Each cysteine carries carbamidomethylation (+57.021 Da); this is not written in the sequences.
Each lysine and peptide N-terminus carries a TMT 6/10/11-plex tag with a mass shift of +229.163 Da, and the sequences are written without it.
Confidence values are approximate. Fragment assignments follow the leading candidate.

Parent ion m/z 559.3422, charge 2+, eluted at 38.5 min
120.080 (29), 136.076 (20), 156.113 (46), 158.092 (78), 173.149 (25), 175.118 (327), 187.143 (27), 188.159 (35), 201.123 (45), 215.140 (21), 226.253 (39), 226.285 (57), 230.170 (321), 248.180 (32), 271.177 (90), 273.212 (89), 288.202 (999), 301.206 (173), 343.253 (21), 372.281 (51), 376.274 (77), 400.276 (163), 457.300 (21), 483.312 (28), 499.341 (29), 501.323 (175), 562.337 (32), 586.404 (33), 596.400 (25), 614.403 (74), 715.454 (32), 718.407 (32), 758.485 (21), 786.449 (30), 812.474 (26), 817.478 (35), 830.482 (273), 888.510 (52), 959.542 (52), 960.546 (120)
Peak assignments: 175.118: y1; 288.202: y2; 718.407: y6; 817.478: y7; 301.206: b1; 400.276: b2; 501.323: b3; 614.403: b4; 715.454: b5; 830.482: b6; 158.092: y1-NH3; 271.177: y2-NH3; 483.312: b3-H2O; 596.400: b4-H2O; 812.474: b6-H2O; 273.212: a1; 372.281: a2; 187.143: internal TI-CO; 201.123: internal VT; 215.140: internal TI; 230.170: tag ion
Call: AVTITDLR
Certainty: confident, 99%
Next best: -
Chemical formula: C46[13C]4H89N12[15N]O15 | Precursor error: -0.6 ppm | Bond coverage: 7 of 7

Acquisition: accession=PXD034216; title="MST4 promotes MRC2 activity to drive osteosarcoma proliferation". The analysed material came from Homo sapiens. Sample details: strain: SaOS-2; material: osteosarcoma cells; tmt mix: MST4 overexpression and empty vector control, three replicates each. Digestion of the proteins employed trypsin. Tandem mass spectra were obtained on Orbitrap Fusion by means of HCD fragmentation.